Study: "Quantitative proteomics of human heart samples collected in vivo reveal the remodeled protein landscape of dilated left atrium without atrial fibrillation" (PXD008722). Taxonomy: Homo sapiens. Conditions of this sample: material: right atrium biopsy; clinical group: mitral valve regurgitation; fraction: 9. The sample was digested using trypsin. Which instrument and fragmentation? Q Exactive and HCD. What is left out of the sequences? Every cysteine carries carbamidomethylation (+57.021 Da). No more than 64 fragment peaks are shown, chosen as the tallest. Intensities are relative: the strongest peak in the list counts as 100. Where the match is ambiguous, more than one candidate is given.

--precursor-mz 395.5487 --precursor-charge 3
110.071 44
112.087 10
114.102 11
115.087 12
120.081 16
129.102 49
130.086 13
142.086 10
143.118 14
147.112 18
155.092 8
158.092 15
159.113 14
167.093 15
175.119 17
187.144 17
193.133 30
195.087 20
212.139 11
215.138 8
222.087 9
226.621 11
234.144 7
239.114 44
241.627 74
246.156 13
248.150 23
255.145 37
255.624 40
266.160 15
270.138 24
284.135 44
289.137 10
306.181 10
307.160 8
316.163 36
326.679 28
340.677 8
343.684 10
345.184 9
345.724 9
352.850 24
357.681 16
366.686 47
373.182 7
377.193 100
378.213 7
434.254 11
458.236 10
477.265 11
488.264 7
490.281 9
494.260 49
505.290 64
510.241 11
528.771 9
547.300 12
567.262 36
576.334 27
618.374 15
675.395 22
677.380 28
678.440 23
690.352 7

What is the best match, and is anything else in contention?
SREHGIAMRK, 0.99

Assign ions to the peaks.
mz,ion
110.071,Imm-H
112.087,Imm-R-NH3
129.102,y1-H2O
130.086,y1-NH3
147.112,y1
255.624,b4++
284.135,b5++
340.677,b6++
345.184,a3
373.182,b3
434.254,y3
488.264,y4-NH3
505.290,y4
510.241,b4
567.262,b5
618.374,y5
675.395,y6

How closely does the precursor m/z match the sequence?
The calculated value is m/z 395.5487, and the resulting error is -0.1 ppm.

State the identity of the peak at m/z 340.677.
Ion b6++ is the peak at m/z 340.677: the first 6 residues (SREHGI), charge 2+.